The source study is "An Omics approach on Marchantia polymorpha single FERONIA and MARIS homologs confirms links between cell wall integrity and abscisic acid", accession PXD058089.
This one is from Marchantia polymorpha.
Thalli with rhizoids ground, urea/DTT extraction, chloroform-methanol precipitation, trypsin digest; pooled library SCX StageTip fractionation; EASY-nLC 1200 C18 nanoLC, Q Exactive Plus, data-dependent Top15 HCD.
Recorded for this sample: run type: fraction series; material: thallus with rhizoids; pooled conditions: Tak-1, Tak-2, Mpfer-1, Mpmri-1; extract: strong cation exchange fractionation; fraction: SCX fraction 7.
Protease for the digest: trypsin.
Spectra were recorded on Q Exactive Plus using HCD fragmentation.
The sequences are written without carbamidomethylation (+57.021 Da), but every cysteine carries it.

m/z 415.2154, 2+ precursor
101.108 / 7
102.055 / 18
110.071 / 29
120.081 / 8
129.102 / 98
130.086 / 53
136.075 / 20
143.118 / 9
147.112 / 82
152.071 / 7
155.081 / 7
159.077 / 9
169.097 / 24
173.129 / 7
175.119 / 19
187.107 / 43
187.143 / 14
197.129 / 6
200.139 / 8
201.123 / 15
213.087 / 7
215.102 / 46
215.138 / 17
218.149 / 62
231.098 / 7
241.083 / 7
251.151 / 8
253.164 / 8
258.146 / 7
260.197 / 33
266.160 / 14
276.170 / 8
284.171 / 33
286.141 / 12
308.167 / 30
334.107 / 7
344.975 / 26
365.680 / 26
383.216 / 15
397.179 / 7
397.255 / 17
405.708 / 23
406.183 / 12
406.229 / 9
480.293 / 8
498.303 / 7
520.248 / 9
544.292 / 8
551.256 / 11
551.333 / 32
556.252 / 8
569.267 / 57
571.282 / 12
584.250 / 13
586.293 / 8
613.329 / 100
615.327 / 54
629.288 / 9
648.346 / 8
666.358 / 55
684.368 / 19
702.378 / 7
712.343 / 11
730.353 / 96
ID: VDAM[+15.9949]LHK, almost certain
Calculated monoisotopic mass: 828.4164 Da | Precursor error: -0.2 ppm | Share of listed intensity explained: 54% | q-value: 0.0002 | Residues the ladder does not order: none
Fragment annotation: y1 (147.11), y2 (284.17), y3 (397.26), y4 (544.29), y5 (615.33), y5++ (308.17), y6 (730.35), y6++ (365.68), b2 (215.10), b3 (286.14), y1-H2O (129.10), y1-NH3 (130.09), y2-H2O (266.16), y4-CH4SO (480.29), y5-CH4SO (551.33), y5-CH4SO++ (276.17), y6-CH4SO (666.36), y6-H2O (712.34), a2 (187.11), a3 (258.15), precursor-CH4SO++ (383.22), DAM[+15.9949] internal (334.11), K immonium (101.11), H immonium (110.07)